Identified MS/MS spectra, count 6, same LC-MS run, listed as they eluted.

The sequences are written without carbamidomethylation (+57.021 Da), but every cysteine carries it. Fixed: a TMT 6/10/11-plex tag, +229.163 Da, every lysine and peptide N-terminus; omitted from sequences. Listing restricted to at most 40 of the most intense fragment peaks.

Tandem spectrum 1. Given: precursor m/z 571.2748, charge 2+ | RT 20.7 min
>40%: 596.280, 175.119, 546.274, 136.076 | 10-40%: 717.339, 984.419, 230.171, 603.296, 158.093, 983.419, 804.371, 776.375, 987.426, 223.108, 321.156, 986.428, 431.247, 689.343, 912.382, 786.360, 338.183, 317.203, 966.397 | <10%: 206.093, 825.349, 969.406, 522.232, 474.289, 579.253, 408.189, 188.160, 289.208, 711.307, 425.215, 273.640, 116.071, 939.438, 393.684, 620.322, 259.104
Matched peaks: y1+ = 175.12, y2+ = 338.18, y3+ = 425.22, y5+ = 596.28, y6+ = 711.31, y7+ = 825.35, b1+ = 317.20, b2+ = 431.25, b3+ = 546.27, b4+ = 603.30, b5+ = 717.34, b6+ = 804.37, y1-NH3+ = 158.09, y2-NH3+ = 321.16, y3-NH3+ = 408.19, y4-NH3+ = 522.23, y5-NH3+ = 579.25, b6-H2O+ = 786.36, a1+ = 289.21, a5+ = 689.34, a6+ = 776.38, internal GNS = 259.10, Imm-Y = 136.08, whole tag = 230.17
Candidates:
1. SNDGNSYR: 0.99
Modifications: only the fixed ones
Theoretical neutral mass: 1140.5363 Da
Error: -1.1 ppm
Backbone bonds with an ion: 7 of 7

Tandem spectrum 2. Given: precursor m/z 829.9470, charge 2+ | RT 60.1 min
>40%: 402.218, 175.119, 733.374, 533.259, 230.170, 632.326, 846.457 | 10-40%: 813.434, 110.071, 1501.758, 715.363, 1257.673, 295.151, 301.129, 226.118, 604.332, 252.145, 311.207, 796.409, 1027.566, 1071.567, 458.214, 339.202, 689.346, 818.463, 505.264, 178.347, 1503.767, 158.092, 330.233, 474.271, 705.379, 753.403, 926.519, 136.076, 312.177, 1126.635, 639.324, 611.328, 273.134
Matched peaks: y1+ = 175.12, y2+ = 312.18, y7+ = 813.43, y8+ = 926.52, y9+ = 1027.57, y10+ = 1126.64, y11+ = 1257.67, b2+ = 402.22, b3+ = 533.26, b4+ = 632.33, b5+ = 733.37, b6+ = 846.46, b9+ = 1071.57, y1-NH3+ = 158.09, y2-NH3+ = 295.15, y3-NH3+ = 458.21, y7-NH3+ = 796.41, b5-H2O+ = 715.36, a3+ = 505.26, a4+ = 604.33, a5+ = 705.38, a6+ = 818.46, internal PAG = 226.12, internal YH-CO = 273.13, internal YH = 301.13, internal LPAG = 339.20, internal PAGIYH = 639.32, Imm-H = 110.07, Imm-Y = 136.08, whole tag = 230.17
Candidates:
1. GDMVTLPAGIYHR: 0.99
Modifications: only the fixed ones
Theoretical neutral mass: 1657.8813 Da
Error: -1.1 ppm
Backbone bonds with an ion: 8 of 12
Taxon: Homo sapiens

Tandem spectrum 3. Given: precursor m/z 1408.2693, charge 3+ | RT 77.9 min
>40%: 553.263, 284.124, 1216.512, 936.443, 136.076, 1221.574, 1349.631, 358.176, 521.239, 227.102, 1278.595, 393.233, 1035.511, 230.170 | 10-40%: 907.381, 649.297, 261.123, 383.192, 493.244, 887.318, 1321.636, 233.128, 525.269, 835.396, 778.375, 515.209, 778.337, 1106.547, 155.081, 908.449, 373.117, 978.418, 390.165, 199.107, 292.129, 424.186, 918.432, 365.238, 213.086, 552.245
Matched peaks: y10+ = 1216.51, b1+ = 393.23, b2+ = 553.26, b4+ = 778.38, b5+ = 835.40, b6+ = 936.44, b7+ = 1035.51, b8+ = 1106.55, b9+ = 1221.57, b10+ = 1278.60, b11+ = 1349.63, y3-H2O+ = 292.13, b6-H2O+ = 918.43, a1+ = 365.24, a2+ = 525.27, a6+ = 908.45, a11+ = 1321.64, internal PG = 155.08, internal PE-CO = 199.11, internal PD = 213.09, internal PE = 227.10, internal YP-CO = 233.13, internal YP = 261.12, internal PGE = 284.12, internal YPP = 358.18, internal DCP = 373.12, internal PGEV = 383.19, internal PEY = 390.17, internal PYY = 424.19, internal PSGTGD = 515.21, internal YPPY = 521.24, internal PYYQ = 552.25, internal PPYYQ = 649.30, internal PPYYQE = 778.34, Imm-Y = 136.08, whole tag = 230.17
Candidates:
1. YCPQGTVADGAPSGTGDCPDPGEVPEYPPYYQEEAGY: 0.90
Modifications: only the fixed ones
Theoretical neutral mass: 4221.7935 Da
Error: -1.8 ppm
Backbone bonds with an ion: 11 of 36
Taxon: Homo sapiens

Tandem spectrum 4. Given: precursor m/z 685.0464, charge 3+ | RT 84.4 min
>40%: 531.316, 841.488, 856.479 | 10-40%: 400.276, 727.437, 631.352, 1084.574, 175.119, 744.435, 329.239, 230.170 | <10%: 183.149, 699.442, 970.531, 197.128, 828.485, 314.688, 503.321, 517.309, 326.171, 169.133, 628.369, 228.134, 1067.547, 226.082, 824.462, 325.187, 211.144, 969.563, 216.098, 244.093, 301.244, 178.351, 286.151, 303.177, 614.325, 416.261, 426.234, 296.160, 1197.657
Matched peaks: y1+ = 175.12, y2+ = 303.18, y3+ = 416.26, y4+ = 517.31, y5+ = 631.35, y6+ = 744.44, y7+ = 841.49, y8+ = 970.53, y9+ = 1084.57, y10+ = 1197.66, b1+ = 329.24, b2+ = 400.28, b3+ = 531.32, b4+ = 628.37, b5+ = 727.44, b6+ = 856.48, b7+ = 969.56, y2-NH3+ = 286.15, y5-NH3+ = 614.33, y7-NH3+ = 824.46, y9-NH3+ = 1067.55, a1+ = 301.24, a3+ = 503.32, a5+ = 699.44, a6+ = 828.49, internal PV-CO = 169.13, internal PL-CO = 183.15, internal PV = 197.13, internal PL = 211.14, internal NT = 216.10, internal NE-H2O = 226.08, internal LN = 228.13, internal NE = 244.09, internal PLN = 325.19, internal PVE = 326.17, internal PLNT = 426.23, whole tag = 230.17
Candidates:
1. VAMPVELNEPLNTLQR: 0.99
Modifications: only the fixed ones
Theoretical neutral mass: 2052.1241 Da
Error: -3.3 ppm
Backbone bonds with an ion: 15 of 15

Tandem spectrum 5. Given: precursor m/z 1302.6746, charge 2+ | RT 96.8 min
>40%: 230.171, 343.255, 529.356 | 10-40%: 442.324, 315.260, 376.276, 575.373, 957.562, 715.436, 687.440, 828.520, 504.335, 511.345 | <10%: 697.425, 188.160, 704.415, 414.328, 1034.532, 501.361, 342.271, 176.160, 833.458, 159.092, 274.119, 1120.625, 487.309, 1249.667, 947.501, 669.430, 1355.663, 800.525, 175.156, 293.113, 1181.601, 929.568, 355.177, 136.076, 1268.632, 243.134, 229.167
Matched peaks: y1+ = 376.28, y2+ = 504.34, y3+ = 575.37, y4+ = 704.42, y5+ = 833.46, y6+ = 947.50, y7+ = 1034.53, y8+ = 1181.60, y9+ = 1268.63, y10+ = 1355.66, b1+ = 343.26, b2+ = 442.32, b3+ = 529.36, b4+ = 715.44, b5+ = 828.52, b6+ = 957.56, b7+ = 1120.63, b8+ = 1249.67, y2-NH3+ = 487.31, b3-H2O+ = 511.35, b4-H2O+ = 697.43, a1+ = 315.26, a2+ = 414.33, a3+ = 501.36, a4+ = 687.44, a5+ = 800.53, a6+ = 929.57, internal LE = 243.13, internal SW = 274.12, internal EY = 293.11, Imm-Y = 136.08, Imm-W = 159.09, whole tag = 230.17
Candidates:
1. IVSWLEYESSFSNEEAQK: 0.90
Modifications: only the fixed ones
Theoretical neutral mass: 2603.3161 Da
Error: +7.1 ppm
Backbone bonds with an ion: 17 of 17
Taxon: Homo sapiens

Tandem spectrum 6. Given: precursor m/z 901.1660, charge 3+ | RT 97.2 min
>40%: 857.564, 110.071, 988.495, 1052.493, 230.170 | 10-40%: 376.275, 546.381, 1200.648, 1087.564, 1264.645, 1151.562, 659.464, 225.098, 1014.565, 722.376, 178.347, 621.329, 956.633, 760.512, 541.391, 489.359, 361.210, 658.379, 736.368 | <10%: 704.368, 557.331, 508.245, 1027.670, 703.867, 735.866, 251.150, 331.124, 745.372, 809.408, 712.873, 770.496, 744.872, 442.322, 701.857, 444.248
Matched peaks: y1+ = 376.28, y2+ = 489.36, y3+ = 546.38, y4+ = 659.46, y5+ = 760.51, y6+ = 857.56, y7+ = 956.63, y8+ = 1027.67, b1+ = 361.21, b2+ = 508.25, b3+ = 621.33, b4+ = 722.38, b5+ = 809.41, b7+ = 1052.49, b8+ = 1151.56, b9+ = 1264.65, b11++ = 744.87, b2-CH4SO+ = 444.25, b3-CH4SO+ = 557.33, b4-CH4SO+ = 658.38, b4-H2O+ = 704.37, b7-CH4SO+ = 988.50, b8-CH4SO+ = 1087.56, b9-CH4SO+ = 1200.65, b11-H2O++ = 735.87, internal HS = 225.10, internal LH = 251.15, internal SQD = 331.12, Imm-H = 110.07, whole tag = 230.17, b11-H2O++ 13C = 736.37, b11++ 13C = 745.37
Candidates:
1. MM(+15.99)ITSQDVLHSWAVPTLGLK: 0.95
2. M(+15.99)MITSQDVLHSWAVPTLGLK: 0.05
The doubt is over which residue is modified.
Modifications: oxidation on M2
Theoretical neutral mass: 2700.4749 Da
Error: +0.5 ppm
Backbone bonds with an ion: 17 of 19
Taxon: Homo sapiens

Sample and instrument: Species in the dataset: Homo sapiens and Mus musculus. Experimental condition: material: patient-derived xenograft tumor; clinical group: ER-positive breast cancer; fraction: 05. Digestion of the proteins employed trypsin. MS instrument: LTQ Orbitrap | fragmentation: HCD.